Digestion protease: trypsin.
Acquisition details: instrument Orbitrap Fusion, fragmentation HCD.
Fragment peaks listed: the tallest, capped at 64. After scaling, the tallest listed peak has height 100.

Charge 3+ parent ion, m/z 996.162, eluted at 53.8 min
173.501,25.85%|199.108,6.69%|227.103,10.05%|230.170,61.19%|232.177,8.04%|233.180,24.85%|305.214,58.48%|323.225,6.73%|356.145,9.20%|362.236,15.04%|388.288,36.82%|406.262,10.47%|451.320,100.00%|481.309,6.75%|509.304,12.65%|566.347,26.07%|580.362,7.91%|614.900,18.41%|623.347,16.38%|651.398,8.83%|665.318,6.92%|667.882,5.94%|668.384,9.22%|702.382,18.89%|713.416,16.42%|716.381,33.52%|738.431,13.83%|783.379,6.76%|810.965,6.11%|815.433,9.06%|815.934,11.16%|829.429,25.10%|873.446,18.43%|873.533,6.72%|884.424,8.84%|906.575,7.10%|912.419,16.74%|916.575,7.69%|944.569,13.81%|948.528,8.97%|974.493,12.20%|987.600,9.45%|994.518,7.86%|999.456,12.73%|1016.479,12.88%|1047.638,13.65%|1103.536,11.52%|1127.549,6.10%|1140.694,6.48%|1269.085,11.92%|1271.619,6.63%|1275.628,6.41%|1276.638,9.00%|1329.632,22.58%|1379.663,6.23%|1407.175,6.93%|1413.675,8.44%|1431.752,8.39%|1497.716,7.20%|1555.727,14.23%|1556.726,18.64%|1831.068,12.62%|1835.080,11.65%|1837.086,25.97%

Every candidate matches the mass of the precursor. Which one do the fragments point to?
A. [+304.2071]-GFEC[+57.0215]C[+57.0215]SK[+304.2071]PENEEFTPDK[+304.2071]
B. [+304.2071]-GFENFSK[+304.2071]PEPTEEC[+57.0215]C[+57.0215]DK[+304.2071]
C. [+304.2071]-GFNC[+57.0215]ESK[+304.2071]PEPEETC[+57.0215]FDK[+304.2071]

C fits best. b and y ions with a match: 4 for A, 4 for B and 19 for C.

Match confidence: 0.99
Labelled peaks: 451.320: y_1, 305.214: tag ion, 716.381: b_7^2, 566.347: y_2, 829.429: b_9^2, 1329.632: y_8, 1556.726: y_10 M+1, 873.446: y_4, 912.419: b_5, 713.416: y_3, 623.347: b_3, 362.236: b_1, 1555.727: y_10, 999.456: b_6, 509.304: b_2, 974.493: y_5, 1103.536: y_6, 356.145: int(EPE), 884.424: a_5, 1431.752: b_7, 994.518: y_11^2, 665.318: y_8^2, 783.379: b_4, 481.309: a_2